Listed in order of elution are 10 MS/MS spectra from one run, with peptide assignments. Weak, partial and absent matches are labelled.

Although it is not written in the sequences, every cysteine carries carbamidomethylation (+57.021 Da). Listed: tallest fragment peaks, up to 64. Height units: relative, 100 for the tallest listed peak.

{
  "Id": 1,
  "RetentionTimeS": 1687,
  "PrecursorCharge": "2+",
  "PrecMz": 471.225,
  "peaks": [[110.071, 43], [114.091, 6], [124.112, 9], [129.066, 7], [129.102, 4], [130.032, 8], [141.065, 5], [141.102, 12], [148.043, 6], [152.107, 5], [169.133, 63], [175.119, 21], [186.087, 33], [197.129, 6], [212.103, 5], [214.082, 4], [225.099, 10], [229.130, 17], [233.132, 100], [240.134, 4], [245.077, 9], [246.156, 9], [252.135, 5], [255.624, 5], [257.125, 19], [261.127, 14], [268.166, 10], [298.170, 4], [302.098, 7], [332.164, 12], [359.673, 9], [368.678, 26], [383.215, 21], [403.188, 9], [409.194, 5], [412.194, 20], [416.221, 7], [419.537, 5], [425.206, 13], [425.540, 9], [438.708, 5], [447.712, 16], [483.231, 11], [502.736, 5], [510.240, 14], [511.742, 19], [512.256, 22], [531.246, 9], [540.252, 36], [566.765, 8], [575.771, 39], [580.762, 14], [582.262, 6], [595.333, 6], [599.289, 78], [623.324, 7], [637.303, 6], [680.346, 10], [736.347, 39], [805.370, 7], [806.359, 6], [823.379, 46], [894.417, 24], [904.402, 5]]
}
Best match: unassigned
Part of the spectrum fits: M[Oxidation]IAGGAASHSEHAR/3 at m/z 470.89, with 175.12 (y(1)), 246.16 (y(2)), 261.13 (b(2)), 332.16 (b(3)), 383.22 (y(3)), 512.26 (y(4)), 599.29 (y(5)), 736.35 (y(6)), 823.38 (y(7)), 894.42 (y(8))

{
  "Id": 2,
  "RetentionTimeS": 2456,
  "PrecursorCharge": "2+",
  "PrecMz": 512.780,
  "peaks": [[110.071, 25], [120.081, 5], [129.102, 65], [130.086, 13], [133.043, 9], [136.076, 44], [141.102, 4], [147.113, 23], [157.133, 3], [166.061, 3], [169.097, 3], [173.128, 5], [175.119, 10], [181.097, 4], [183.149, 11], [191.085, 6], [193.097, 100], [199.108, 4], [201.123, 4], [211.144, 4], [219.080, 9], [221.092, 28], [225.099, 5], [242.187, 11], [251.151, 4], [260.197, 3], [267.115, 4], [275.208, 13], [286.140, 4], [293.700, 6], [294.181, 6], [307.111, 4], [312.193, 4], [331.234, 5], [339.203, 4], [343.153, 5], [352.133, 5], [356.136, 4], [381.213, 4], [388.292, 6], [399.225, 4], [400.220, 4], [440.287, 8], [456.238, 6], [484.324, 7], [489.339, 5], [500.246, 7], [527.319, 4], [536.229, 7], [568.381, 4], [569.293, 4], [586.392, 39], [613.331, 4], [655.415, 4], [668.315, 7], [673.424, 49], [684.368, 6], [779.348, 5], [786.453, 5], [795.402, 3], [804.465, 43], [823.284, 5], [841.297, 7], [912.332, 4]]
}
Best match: YGINVM[Oxidation]AIK
Confidence in the match: 0.40
Competing matches: none
Fragment matches: 147.11 (y(1)), 260.20 (y(2)), 331.23 (y(3)), 804.47 (y(7)), 221.09 (b(2)), 129.10 (y(1)-H2O), 130.09 (y(1)-NH3), 242.19 (y(2)-H2O), 193.10 (a(2)), 136.08 (imm(Y))

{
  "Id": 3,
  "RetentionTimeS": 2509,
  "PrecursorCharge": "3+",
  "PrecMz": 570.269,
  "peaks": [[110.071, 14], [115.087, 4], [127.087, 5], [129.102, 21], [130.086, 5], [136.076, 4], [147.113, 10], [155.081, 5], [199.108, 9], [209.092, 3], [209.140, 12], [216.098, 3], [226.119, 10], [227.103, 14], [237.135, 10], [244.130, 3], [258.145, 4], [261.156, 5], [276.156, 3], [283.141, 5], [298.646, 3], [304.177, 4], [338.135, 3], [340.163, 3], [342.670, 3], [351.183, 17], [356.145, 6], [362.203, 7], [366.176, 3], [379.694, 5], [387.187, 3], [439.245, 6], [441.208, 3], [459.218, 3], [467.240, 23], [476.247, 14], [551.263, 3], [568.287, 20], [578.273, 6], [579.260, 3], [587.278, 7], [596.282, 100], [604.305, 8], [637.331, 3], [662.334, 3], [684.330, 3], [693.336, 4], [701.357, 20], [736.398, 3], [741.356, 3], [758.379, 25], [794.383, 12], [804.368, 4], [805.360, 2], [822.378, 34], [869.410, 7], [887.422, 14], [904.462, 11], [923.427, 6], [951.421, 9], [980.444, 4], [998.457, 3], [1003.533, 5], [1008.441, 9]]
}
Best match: no reliable match
Part of the spectrum fits: HVEISAVEEK/2 at m/z 570.80, with 147.11 (y(1)), 237.14 (b(2)), 276.16 (y(2)), 366.18 (b(3)), 637.33 (b(6)), 662.33 (y(6)), 736.40 (b(7)), 904.46 (y(8)), 1003.53 (y(9))

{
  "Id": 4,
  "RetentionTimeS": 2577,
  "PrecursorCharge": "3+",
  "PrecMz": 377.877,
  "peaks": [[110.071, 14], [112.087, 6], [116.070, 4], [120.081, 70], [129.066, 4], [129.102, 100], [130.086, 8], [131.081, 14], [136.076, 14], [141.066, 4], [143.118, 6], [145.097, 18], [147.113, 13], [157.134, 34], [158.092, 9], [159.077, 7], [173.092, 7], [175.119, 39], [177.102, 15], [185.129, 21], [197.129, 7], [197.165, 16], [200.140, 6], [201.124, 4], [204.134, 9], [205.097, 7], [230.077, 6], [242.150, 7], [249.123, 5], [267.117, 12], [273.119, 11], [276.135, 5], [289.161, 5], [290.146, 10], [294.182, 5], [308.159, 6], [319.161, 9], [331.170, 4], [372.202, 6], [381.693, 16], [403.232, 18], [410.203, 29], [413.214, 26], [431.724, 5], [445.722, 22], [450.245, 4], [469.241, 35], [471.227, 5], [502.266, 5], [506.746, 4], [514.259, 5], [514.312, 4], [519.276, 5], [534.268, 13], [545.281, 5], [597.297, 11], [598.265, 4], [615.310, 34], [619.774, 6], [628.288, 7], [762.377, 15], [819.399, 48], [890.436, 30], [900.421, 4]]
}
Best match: KLACEELLR
Confidence in the match: 0.40
Competing matches: none
Fragment matches: 175.12 (y(1)), 819.40 (y(6)), 410.20 (y(6) 2+), 890.44 (y(7)), 445.72 (y(7) 2+), 502.27 (y(8) 2+), 158.09 (y(1)-NH3), 372.20 (precursor-NH3 3+), 112.09 (imm(R-NH3))

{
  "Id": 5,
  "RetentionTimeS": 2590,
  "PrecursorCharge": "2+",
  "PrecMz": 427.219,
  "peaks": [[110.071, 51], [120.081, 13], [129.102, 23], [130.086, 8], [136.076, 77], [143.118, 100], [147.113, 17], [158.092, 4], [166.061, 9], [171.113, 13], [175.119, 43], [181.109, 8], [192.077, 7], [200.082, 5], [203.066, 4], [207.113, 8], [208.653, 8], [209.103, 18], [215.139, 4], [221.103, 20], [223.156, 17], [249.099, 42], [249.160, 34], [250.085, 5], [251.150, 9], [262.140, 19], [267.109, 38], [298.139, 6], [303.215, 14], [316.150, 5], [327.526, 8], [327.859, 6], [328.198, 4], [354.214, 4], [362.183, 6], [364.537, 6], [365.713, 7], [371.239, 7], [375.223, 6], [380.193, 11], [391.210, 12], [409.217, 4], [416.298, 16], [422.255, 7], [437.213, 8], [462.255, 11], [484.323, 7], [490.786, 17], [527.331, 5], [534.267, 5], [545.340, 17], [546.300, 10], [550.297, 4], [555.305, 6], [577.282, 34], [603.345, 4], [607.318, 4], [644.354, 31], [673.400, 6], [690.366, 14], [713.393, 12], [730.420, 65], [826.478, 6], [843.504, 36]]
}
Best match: YIDSLDK
Confidence in the match: 0.98
Competing matches: none
Residues whose order the peaks leave open: none
Fragment matches: 147.11 (y(1)), 262.14 (y(2)), 375.22 (y(3)), 462.26 (y(4)), 577.28 (y(5)), 690.37 (y(6)), 129.10 (y(1)-H2O), 130.09 (y(1)-NH3), 249.16 (a(2)), 298.14 (internal IDS-H2O), 316.15 (internal IDS), 136.08 (imm(Y))
Another precursor seems to contribute: GIEHIGQELKR/3 at m/z 427.24, with 171.11 (b(2)), 175.12 (y(1)), 303.22 (y(2)), 416.30 (y(3)), 437.21 (b(4)), 545.34 (y(4)), 550.30 (b(5)), 607.32 (b(6)), 673.40 (y(5)), 730.42 (y(6)), 843.50 (y(7))

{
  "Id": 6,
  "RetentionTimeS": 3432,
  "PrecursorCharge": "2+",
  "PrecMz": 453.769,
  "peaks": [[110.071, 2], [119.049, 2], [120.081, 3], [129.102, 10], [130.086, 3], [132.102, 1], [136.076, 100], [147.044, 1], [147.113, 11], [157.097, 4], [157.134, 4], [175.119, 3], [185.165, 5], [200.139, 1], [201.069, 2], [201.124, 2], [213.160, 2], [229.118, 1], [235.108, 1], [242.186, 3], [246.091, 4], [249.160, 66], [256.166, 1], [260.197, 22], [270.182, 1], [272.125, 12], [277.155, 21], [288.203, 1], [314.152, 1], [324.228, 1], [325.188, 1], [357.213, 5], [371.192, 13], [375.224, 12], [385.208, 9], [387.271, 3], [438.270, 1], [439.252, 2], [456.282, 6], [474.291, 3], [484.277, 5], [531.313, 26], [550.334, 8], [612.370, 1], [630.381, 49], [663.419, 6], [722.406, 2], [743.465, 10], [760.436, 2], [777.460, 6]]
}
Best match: YLVGVDLK
Confidence in the match: 0.99
Competing matches: none
Residues whose order the peaks leave open: none
Fragment matches: 147.11 (y(1)), 260.20 (y(2)), 375.22 (y(3)), 474.29 (y(4)), 531.31 (y(5)), 630.38 (y(6)), 743.47 (y(7)), 277.16 (b(2)), 129.10 (y(1)-H2O), 130.09 (y(1)-NH3), 242.19 (y(2)-H2O), 357.21 (y(3)-H2O), 456.28 (y(4)-H2O), 612.37 (y(6)-H2O), 249.16 (a(2)), 157.10 (internal VG), 185.17 (internal LV-CO), 201.12 (internal DL-CO), 213.16 (internal LV), 229.12 (internal DL), 256.17 (internal VGV), 270.18 (internal LVG), 272.13 (internal GVD), 371.19 (internal VGVD), 385.21 (internal GVDL), 136.08 (imm(Y))

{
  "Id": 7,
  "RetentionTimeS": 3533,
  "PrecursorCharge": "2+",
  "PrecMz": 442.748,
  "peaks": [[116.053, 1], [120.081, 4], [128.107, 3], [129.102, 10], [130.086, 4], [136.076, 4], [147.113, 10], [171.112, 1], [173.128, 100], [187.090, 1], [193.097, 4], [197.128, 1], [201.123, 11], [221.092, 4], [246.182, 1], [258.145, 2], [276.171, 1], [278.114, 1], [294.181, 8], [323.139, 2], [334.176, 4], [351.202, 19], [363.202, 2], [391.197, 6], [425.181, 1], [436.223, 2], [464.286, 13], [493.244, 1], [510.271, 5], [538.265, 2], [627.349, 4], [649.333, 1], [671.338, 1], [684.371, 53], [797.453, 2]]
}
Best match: SLGYLGFK
Confidence in the match: 0.99
Competing matches: none
Residues whose order the peaks leave open: none
Fragment matches: 147.11 (y(1)), 294.18 (y(2)), 351.20 (y(3)), 464.29 (y(4)), 627.35 (y(5)), 684.37 (y(6)), 797.45 (y(7)), 201.12 (b(2)), 258.15 (b(3)), 129.10 (y(1)-H2O), 130.09 (y(1)-NH3), 276.17 (y(2)-H2O), 334.18 (y(3)-NH3), 173.13 (a(2)), 171.11 (internal LG), 193.10 (internal GY-CO), 221.09 (internal GY), 391.20 (internal GYLG), 120.08 (imm(F)), 136.08 (imm(Y))

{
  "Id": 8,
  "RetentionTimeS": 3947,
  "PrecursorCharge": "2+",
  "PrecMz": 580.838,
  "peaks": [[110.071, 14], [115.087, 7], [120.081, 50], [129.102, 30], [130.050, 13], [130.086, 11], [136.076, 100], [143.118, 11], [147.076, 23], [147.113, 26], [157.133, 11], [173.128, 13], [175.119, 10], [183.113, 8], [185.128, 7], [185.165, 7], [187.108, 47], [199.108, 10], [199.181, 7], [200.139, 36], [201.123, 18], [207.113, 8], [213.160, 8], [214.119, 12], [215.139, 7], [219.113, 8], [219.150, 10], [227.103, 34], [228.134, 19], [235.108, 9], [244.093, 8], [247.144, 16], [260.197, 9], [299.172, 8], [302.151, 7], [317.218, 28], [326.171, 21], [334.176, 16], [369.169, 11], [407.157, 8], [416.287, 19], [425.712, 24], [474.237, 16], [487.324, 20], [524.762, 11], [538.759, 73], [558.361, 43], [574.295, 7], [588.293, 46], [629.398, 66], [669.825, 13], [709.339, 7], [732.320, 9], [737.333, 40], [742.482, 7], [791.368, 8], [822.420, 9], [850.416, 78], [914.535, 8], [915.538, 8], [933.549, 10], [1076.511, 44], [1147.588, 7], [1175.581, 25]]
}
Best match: NIVQFAEVLK
Confidence in the match: 0.30
Competing matches: none
Fragment matches: 147.11 (y(1)), 260.20 (y(2)), 933.55 (y(8)), 228.13 (b(2)), 129.10 (y(1)-H2O), 130.09 (y(1)-NH3), 915.54 (y(8)-H2O), 200.14 (a(2)), 120.08 (imm(F))

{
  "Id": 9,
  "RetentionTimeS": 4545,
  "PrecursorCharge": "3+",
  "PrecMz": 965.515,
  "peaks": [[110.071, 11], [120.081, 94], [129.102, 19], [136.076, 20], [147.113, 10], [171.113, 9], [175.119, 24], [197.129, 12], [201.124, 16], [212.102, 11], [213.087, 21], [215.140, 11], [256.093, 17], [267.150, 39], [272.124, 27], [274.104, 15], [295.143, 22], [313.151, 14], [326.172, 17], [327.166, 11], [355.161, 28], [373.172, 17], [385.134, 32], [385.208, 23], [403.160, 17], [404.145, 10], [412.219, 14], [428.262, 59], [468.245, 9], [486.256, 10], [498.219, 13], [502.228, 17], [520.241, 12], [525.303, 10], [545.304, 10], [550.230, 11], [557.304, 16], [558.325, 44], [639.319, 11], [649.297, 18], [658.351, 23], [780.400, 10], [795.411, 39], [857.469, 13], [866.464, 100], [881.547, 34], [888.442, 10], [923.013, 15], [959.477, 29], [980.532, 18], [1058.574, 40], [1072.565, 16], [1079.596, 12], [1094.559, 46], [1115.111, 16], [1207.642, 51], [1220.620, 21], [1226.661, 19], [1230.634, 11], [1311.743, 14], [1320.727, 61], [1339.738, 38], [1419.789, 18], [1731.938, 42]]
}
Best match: VALPLREENGFLPDLSAIADEVAQQAK
Confidence in the match: 0.90
Competing matches: none
Residues whose order the peaks leave open: V1-A2, L3-F11, P13-L15, S16-A17, D20-V22, A23-A26
Fragment matches: 147.11 (y(1)), 545.30 (y(5)), 888.44 (y(8)), 959.48 (y(9)), 1072.57 (y(10)), 1230.63 (y(12)), 171.11 (b(2)), 1226.66 (b(11)), 1339.74 (b(12)), 129.10 (y(1)-H2O), 201.12 (y(2)-NH3), 1311.74 (a(12)), 120.08 (imm(F))

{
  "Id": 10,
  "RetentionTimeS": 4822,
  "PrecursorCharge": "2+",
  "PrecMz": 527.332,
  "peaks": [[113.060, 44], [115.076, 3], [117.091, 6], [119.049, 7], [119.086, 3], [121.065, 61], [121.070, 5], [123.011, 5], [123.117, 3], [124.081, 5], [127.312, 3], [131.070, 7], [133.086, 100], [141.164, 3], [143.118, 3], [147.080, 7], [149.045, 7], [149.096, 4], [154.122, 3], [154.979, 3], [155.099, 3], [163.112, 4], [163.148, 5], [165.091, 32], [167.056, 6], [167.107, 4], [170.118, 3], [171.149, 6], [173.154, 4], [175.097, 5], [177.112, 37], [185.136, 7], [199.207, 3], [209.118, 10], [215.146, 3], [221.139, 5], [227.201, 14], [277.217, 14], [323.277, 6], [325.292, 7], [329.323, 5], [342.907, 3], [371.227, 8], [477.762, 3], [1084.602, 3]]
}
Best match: no peptide assigned

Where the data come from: Protease used: trypsin. Instrument: Orbitrap Exploris 480, HCD.